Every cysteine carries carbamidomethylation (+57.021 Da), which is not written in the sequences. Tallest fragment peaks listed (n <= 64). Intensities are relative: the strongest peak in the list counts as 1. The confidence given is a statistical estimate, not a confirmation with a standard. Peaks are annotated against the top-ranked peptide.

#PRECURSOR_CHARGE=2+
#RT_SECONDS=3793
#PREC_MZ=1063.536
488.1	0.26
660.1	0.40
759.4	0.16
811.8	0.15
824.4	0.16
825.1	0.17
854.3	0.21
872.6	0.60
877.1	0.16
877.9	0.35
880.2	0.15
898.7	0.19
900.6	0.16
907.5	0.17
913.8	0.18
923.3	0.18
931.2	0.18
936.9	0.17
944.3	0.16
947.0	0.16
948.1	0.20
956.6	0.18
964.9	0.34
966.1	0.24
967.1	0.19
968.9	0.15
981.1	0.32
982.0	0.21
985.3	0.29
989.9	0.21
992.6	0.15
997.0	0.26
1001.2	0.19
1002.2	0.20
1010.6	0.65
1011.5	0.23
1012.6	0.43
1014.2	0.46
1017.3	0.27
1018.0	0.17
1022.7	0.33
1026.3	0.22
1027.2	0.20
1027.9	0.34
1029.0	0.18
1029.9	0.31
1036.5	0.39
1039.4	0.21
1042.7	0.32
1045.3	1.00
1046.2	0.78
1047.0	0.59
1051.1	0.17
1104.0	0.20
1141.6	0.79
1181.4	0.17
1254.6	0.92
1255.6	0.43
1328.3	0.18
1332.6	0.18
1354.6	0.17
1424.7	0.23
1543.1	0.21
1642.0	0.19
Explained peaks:
854.3,b9-H2O+
872.6,b9+
1010.6,y10+
1011.5,y10+ isotope
1141.6,y11+
1254.6,y12+
1255.6,y12+ isotope
1424.7,y14+
Sequence: LPSSTDTAVIMYTSGSTGLPK - toss-up, 60%
Precursor neutral mass: 2125.057 Da

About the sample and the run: Enzyme: trypsin. Fragmentation was carried out by CID. Fragment tolerance: 0.5 m/z.